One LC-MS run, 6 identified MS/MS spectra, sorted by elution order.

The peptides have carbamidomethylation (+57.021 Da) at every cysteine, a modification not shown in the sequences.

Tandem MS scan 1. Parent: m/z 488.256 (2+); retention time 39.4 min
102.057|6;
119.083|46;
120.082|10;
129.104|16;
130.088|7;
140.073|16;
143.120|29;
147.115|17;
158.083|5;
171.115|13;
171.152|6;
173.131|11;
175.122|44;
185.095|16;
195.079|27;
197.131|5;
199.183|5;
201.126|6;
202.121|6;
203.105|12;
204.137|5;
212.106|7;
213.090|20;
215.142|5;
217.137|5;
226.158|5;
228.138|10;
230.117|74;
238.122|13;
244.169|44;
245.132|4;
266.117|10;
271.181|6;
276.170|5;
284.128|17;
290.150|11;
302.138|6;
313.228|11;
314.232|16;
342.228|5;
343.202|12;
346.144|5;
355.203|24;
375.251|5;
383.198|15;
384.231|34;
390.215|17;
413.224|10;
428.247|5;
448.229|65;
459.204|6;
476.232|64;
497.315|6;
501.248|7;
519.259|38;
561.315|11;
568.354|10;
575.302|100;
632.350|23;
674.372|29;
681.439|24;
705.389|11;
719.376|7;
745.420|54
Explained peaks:
  175.122 y1 +R
  290.150 y2 +D
  476.232 y3 +W
  575.302 y4 +V
  674.372 y5 +V
  302.138 b3 +ETA
  459.204 y3-NH3
  213.090 b2-H2O
  284.128 b3-H2O
  383.198 b4-H2O
  102.057 a1
  203.105 a2
Candidate: ETAVVWDR
How sure: high, 99%
Formula: C43H66N12O14

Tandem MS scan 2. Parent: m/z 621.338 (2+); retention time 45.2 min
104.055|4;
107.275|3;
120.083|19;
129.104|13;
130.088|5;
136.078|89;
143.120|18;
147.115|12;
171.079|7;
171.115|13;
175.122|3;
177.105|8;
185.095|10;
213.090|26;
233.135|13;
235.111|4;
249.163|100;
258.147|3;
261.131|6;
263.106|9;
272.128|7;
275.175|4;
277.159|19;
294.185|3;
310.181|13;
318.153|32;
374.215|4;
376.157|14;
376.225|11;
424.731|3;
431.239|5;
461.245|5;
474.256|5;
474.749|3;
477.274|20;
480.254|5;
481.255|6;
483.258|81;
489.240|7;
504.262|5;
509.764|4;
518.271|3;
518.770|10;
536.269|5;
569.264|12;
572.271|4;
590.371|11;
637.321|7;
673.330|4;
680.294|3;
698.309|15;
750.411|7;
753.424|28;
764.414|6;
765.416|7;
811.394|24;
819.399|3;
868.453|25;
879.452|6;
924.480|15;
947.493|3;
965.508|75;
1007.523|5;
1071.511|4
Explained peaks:
  147.115 y1 +K
  275.175 y2 +Q
  376.225 y3 +T
  477.274 y4 +T
  753.424 y6 +YL
  868.453 y7 +D
  965.508 y8 +P
  483.258 y8^2
  277.159 b2 +YL
  374.215 b3 +P
  489.240 b4 +D
  129.104 y1-H2O
  130.088 y1-NH3
  258.147 y2-NH3
  947.493 y8-H2O
  474.256 y8-H2O^2
  474.749 y8-NH3^2
  249.163 a2
  461.245 a4
  185.095 int. PD-CO
  213.090 int. PD
  376.157 int. PDY
  136.078 Imm-Y
Candidate: YLPDYLTTQK
How sure: fairly high, 90%
Formula: C58H88N12O18

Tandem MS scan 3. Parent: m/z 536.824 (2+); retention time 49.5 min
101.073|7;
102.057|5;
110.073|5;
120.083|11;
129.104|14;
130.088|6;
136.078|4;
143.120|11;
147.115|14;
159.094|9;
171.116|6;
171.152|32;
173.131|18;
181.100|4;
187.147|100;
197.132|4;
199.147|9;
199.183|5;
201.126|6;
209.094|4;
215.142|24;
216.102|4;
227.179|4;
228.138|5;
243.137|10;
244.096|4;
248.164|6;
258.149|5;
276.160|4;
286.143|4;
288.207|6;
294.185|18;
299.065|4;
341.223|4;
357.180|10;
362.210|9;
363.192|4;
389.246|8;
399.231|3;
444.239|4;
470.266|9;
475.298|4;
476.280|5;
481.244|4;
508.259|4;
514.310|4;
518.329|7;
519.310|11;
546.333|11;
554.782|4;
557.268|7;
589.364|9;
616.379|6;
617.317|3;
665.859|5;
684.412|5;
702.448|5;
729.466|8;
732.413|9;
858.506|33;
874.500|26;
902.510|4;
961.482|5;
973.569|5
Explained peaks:
  147.115 y1 +K
  248.164 y2 +T
  363.192 y3 +D
  476.280 y4 +L
  589.364 y5 +L
  702.448 y6 +I
  874.500 y8 +GD
  973.569 y9 +V
  199.147 b2 +VV
  129.104 y1-H2O
  130.088 y1-NH3
  171.152 a2
  286.143 int. GDI
  399.231 int. GDIL
Candidate: VVGDILLDTK
How sure: high, 99%
Formula: C48H85N11O16

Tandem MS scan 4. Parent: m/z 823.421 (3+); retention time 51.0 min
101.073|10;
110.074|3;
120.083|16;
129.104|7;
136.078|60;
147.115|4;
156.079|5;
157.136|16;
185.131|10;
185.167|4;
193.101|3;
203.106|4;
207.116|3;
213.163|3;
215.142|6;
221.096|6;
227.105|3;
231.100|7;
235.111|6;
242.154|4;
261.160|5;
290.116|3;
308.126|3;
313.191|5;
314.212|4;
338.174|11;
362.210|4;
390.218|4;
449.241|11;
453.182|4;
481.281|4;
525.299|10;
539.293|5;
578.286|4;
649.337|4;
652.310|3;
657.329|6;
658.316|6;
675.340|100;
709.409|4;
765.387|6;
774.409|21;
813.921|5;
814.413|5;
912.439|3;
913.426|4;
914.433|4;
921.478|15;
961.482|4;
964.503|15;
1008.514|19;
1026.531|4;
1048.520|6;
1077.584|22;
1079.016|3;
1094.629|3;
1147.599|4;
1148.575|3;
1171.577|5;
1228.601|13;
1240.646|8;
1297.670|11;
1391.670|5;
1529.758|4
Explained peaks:
  147.115 y1 +K
  261.160 y2 +N
  362.210 y3 +T
  449.241 y4 +S
  578.286 y5 +E
  675.340 y6 +P
  338.174 y6^2
  774.409 y7 +V
  921.478 y8 +F
  1008.514 y9 +S
  1171.577 y10 +Y
  1228.601 y11 +G
  1391.670 y12 +Y
  185.131 b2 +AL
  313.191 b3 +Q
  964.503 b9
  1077.584 b10 +I
  539.293 b10^2
  1240.646 b11 +Y
  1297.670 b12 +G
  649.337 b12^2
  129.104 y1-H2O
  657.329 y6-H2O
  658.316 y6-NH3
  481.281 b5-H2O
  1529.758 b14-H2O
  765.387 b14-H2O^2
  157.136 a2
  193.101 int. YG-CO
  207.116 int. SF-CO
  221.096 int. YG
  227.105 int. PE
  235.111 int. SF
  242.154 int. LQ
  290.116 int. GYS-H2O
  308.126 int. GYS
  101.073 Imm-Q
  110.074 Imm-H
  120.083 Imm-F
  136.078 Imm-Y
Candidate: ALQSVVDHNIYGYSFVPESTNK
How sure: high, 99%
Formula: C111H166N28O36

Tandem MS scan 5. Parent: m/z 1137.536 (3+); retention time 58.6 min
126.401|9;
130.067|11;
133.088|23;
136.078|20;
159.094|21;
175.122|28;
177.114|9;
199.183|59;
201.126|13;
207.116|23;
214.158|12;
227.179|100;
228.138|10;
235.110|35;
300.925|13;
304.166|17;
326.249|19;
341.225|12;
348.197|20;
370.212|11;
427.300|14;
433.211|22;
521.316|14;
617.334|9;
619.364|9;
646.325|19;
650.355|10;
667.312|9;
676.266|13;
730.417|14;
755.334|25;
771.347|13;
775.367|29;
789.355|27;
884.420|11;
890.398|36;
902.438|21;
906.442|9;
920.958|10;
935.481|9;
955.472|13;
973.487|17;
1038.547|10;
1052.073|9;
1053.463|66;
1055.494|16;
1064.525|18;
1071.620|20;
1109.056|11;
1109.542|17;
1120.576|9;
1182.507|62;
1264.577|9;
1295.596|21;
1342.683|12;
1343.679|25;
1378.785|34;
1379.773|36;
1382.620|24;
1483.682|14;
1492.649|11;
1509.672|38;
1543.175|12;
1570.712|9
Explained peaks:
  175.122 y1 +R
  304.166 y2 +E
  433.211 y3 +E
  646.325 y5 +NV
  775.367 y6 +E
  890.398 y7 +D
  1053.463 y8 +Y
  1182.507 y9 +E
  1295.596 y10 +L
  1382.620 y11 +S
  1483.682 y12 +T
  1570.712 y13 +S
  1492.649 y24^2
  1543.175 y25^2 +T
  227.179 b2 +LL
  326.249 b3 +V
  427.300 b4 +T
  920.958 b15^2
  955.472 b16-H2O^2
  199.183 a2
  201.126 int. VT
  136.078 Imm-Y
  159.094 Imm-W
Candidate: LLVTTQLDM(ox)LEHEDWSTSLEYDENVEER
How sure: fairly high, 90%
Formula: C146H224N36O56S

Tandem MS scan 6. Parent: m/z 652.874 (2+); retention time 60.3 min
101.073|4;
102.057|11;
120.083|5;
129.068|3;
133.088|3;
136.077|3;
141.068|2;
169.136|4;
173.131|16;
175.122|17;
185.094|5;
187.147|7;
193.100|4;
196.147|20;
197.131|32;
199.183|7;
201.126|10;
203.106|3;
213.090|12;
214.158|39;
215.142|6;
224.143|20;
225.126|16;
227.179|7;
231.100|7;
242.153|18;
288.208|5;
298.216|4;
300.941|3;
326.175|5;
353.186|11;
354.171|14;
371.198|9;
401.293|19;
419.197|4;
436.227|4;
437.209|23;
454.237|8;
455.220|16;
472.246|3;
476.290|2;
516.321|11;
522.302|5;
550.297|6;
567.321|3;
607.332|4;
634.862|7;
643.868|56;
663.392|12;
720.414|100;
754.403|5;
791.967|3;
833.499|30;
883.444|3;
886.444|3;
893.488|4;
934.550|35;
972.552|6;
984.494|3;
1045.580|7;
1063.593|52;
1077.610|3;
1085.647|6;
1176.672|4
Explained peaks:
  175.122 y1 +R
  288.208 y2 +L
  401.293 y3 +L
  516.321 y4 +D
  663.392 y5 +F
  720.414 y6 +G
  833.499 y7 +L
  934.550 y8 +T
  1063.593 y9 +E
  1176.672 y10 +L
  242.153 b2 +QL
  371.198 b3 +E
  472.246 b4 +T
  1045.580 y9-H2O
  224.143 b2-H2O
  225.126 b2-NH3
  353.186 b3-H2O
  354.171 b3-NH3
  454.237 b4-H2O
  455.220 b4-NH3
  567.321 b5-H2O
  886.444 b8-H2O
  101.073 a1
  214.158 a2
  643.868 p-H2O^2
  187.147 int. TL-CO
  197.131 int. TL-H2O
  199.183 int. LL-CO
  203.106 int. ET-CO
  213.090 int. ET-H2O
  215.142 int. TL
  227.179 int. LL
  231.100 int. ET
  102.057 Imm-E
  120.083 Imm-F
Candidate: QLETLGFDLLR
How sure: high, 99%
Formula: C59H97N15O18

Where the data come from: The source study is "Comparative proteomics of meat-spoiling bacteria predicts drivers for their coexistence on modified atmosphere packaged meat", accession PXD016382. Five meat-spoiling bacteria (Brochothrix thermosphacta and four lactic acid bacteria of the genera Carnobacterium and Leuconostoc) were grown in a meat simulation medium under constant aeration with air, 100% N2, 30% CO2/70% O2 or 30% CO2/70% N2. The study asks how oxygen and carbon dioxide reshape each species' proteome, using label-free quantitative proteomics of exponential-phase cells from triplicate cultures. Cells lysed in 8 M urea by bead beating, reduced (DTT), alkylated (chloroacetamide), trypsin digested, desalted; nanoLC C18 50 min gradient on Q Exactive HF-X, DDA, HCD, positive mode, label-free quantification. Sample details: material: bacterial cells; medium: meat simulation medium; time: exponential growth phase. Proteins were cut into peptides with trypsin. Instrument and fragmentation method: Q Exactive HF-X, HCD.